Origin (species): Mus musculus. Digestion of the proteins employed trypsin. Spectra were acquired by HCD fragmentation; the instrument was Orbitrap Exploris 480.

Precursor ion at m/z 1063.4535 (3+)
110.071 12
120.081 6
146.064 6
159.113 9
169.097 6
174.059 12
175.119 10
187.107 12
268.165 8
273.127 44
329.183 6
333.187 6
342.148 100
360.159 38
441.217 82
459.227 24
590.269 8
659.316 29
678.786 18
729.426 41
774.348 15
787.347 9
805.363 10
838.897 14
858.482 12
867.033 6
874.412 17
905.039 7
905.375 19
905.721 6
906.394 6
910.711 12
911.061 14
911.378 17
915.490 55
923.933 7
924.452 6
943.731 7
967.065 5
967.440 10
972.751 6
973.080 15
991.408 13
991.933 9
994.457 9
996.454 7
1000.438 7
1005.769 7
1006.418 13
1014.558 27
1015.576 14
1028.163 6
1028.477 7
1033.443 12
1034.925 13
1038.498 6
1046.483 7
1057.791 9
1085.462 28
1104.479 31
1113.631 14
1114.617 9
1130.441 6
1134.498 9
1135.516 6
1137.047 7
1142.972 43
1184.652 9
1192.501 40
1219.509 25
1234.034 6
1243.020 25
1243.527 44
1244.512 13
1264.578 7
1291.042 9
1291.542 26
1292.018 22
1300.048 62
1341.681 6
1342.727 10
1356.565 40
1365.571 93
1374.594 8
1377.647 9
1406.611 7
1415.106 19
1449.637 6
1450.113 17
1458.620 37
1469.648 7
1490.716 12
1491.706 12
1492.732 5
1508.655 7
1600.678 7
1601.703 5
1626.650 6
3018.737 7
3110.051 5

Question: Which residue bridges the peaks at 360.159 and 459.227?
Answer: Between the peaks lies a gap of 99.068, matching valine (V), for which the residue mass is 99.068.

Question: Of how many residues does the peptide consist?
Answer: 27 amino acid residues.

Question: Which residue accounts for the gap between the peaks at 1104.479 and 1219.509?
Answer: The difference is 115.030, which corresponds to aspartate (D), residue mass 115.027.

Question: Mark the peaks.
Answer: 175.12 [y1], 333.19 [y3], 659.32 [y5], 774.35 [y6], 905.38 [y7], 1033.44 [y8], 1104.48 [y9], 1219.51 [y10], 1356.57 [y11], 678.79 [y11^2+], 1469.65 [y12], 1600.68 [y13], 991.41 [y16^2+], 1034.93 [y17^2+], 1085.46 [y18^2+], 1142.97 [y19^2+], 1192.50 [y20^2+], 1243.02 [y21^2+], 1300.05 [y22^2+], 1365.57 [y23^2+], 1415.11 [y24^2+], 943.73 [y24^3+], 1458.62 [y25^2+], 972.75 [y25^3+], 1005.77 [y26^3+], 174.06 [b1], 273.13 [b2], 360.16 [b3], 459.23 [b4], 590.27 [b5], 805.36 [b7], 1234.03 [y21-H2O^2+], 1291.04 [y22-H2O^2+], 1291.54 [y22-NH3^2+], 1450.11 [y25-NH3^2+], 342.15 [b3-H2O], 441.22 [b4-H2O], 787.35 [b7-H2O], 146.06 [a1], 1057.79 [precursor-NH3^3+], 159.11 [internal-VS-CO], 169.10 [internal-VS-H2O], 187.11 [internal-VS], 110.07 [imm. H], 973.08 [y25^3+ M+1], 1243.53 [y21^2+ M+1]

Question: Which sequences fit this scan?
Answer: [+42.0106]-MVSVMNTVDTSHEDMIHDAQMDYYGTR
ID confidence: 99%
Looks chimeric with: ILTVEDHYYEGGIGEAVSAAVVGEPGVTVTR (3+), giving 729.43 [y7], 915.49 [y9], 1014.56 [y10], 1113.63 [y11], 1342.73 [y14], 1490.72 [b13]